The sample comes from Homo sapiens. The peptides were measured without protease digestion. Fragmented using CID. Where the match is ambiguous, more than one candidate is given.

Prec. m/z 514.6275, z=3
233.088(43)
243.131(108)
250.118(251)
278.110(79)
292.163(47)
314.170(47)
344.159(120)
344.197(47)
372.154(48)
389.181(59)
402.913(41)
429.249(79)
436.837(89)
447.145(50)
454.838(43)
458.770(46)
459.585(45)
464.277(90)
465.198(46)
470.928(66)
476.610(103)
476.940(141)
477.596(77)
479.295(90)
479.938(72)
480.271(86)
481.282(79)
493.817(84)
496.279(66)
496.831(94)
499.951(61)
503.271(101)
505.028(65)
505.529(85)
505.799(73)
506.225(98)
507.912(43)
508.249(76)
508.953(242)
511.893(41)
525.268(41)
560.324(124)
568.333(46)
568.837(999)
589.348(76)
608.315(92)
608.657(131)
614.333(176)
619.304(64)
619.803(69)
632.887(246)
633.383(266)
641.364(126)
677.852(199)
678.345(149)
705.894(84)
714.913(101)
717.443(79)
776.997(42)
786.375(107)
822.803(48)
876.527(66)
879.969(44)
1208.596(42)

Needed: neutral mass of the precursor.
In daltons, 1540.861, from (m/z − 1.00728) × 3.

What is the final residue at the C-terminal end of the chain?
L/I, leucine or isoleucine.

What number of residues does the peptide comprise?
It has 13 residues.

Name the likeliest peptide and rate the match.
NYKPPPQKSLKEL [very high, 99%]

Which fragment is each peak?
243.131 y2-H2O; 250.118 a2; 278.110 b2; 292.163 internal PPP; 389.181 b3-NH3; 476.610 y12(3+); 476.940 y12(3+)+i; 503.271 b4; 508.953 precursor-NH3(3+); 560.324 y10-NH3(2+); 568.837 y10(2+); 589.348 y5; 632.887 y11(2+); 633.383 y11(2+)+i; 641.364 b11(2+); 705.894 b12(2+); 717.443 y6